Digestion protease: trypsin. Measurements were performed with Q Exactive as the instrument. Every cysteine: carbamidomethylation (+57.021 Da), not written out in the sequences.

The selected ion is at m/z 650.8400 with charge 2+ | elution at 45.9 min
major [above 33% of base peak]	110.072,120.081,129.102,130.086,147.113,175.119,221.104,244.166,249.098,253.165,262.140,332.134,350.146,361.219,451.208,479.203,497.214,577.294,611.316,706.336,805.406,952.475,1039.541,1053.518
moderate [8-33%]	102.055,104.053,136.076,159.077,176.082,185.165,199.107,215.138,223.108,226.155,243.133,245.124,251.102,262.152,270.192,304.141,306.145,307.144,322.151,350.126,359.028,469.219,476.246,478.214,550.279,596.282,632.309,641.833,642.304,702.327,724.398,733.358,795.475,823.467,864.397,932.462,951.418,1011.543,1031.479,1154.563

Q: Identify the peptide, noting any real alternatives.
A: LRPEDIVSEDK, 0.99

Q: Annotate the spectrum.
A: 147.11 is y1; 262.14 is y2; 478.21 is y4; 1031.48 is y9; 270.19 is b2; 611.32 is b5; 724.40 is b6; 823.47 is b7; 1039.54 is b9; 1154.56 is b10; 129.10 is y1-H2O; 130.09 is y1-NH3; 253.17 is b2-NH3; 795.48 is a7; 1011.54 is a9; 641.83 is precursor-H2O 2+; 102.06 is Imm-E

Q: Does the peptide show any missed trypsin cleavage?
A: Missed sites: 0.

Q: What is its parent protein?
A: Calpastatin (cast, A0A8C4INJ2), residues 577 to 587 (other genes whose proteins hold it: 2).

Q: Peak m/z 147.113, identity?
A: m/z 147.113 is due to y1, that is, the last residue (K), charge 1+.

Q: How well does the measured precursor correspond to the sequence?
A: Error -1.2 ppm vs. calculated m/z 650.8408.